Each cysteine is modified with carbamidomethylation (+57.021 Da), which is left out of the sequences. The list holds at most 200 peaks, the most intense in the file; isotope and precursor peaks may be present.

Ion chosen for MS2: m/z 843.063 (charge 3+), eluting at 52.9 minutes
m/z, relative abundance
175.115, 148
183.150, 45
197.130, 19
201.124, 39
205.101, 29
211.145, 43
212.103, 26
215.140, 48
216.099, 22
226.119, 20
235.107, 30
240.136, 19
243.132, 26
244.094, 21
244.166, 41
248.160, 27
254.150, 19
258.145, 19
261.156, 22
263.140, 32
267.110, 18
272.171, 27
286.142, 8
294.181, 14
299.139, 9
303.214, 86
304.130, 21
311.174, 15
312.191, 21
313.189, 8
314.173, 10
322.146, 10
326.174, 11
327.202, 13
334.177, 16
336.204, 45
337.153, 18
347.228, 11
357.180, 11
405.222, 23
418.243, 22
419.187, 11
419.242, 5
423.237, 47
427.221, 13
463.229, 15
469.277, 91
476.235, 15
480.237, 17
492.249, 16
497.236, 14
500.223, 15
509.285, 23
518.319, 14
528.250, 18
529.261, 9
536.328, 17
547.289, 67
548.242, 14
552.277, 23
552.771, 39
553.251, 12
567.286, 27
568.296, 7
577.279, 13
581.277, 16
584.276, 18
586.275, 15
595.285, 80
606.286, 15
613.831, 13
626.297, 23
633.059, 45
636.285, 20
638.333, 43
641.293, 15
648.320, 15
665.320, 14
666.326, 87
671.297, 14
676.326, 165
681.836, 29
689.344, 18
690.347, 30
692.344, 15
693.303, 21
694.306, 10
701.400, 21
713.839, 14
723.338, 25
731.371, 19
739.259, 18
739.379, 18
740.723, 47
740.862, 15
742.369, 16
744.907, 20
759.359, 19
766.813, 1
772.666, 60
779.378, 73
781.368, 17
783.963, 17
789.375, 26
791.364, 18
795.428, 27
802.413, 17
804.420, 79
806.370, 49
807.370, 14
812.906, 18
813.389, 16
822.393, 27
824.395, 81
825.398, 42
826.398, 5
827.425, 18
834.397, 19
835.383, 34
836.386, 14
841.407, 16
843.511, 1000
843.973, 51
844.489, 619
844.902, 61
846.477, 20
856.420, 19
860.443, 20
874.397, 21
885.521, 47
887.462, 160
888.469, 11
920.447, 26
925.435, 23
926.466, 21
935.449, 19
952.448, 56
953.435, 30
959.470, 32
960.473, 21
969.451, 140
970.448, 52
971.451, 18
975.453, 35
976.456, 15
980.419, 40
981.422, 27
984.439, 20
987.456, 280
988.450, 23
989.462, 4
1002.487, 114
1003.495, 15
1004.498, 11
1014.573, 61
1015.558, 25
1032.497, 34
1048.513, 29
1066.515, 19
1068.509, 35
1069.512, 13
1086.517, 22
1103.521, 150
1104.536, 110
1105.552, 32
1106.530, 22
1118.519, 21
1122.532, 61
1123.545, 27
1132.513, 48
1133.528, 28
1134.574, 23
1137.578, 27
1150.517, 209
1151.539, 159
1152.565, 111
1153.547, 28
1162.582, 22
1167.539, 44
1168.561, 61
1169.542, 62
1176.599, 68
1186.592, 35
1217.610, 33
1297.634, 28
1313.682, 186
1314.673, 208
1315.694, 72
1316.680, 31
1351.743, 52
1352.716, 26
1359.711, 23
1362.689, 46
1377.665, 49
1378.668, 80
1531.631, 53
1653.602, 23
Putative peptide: GLTGEHAGTYYPLTDM(+15.99)KEEDRK (confidence 0.99)
Mods: oxidation on M16
Monoisotopic mass: 2526.1697 Da
Intensity explained: 29%
Bond coverage: 13 of 21
Order taken from the database: G1-H6, P12-L13, T14-D15, R21-K22
Matched peaks:
a3	244.166
b3-H2O	254.150
internal-PLT-H2O	294.181
y2	303.214
b4-H2O	311.174
internal-PLT	312.191
y3	418.243
y3 iso1	419.242
internal-PLTD	427.221
y7(2+)	476.235
y4	547.289
a6	567.286
b6-H2O	577.279
y9(2+)	584.276
b6	595.285
b7-H2O	648.320
b7	666.326
y5	676.326
y11(2+)	689.344
b8	723.338
y6	804.420
b9-H2O	806.370
b9-H2O iso1	807.370
b9	824.395
b9 iso1	825.398
b9 iso2	826.398
y7-CH4SO	887.462
y7-CH4SO iso1	888.469
b10-H2O	969.451
b10-H2O iso1	970.448
b10-H2O iso2	971.451
b10	987.456
y8-CH4SO	1002.487
y8-CH4SO iso1	1003.495
y8-CH4SO iso2	1004.498
a11	1122.532
a11 iso1	1123.545
b11-H2O	1132.513
b11	1150.517
y9	1167.539
y11-CH4SO	1313.682
y11	1377.665
y11 iso1	1378.668

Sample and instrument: Source organism: Schistosoma mansoni. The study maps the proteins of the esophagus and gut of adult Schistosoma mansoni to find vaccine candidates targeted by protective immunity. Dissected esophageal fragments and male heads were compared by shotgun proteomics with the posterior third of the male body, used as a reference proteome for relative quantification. Sample details: material: male posterior third (back end); time: adult, 45 days after mouse infection; sex: male. The proteins underwent trypsin digestion.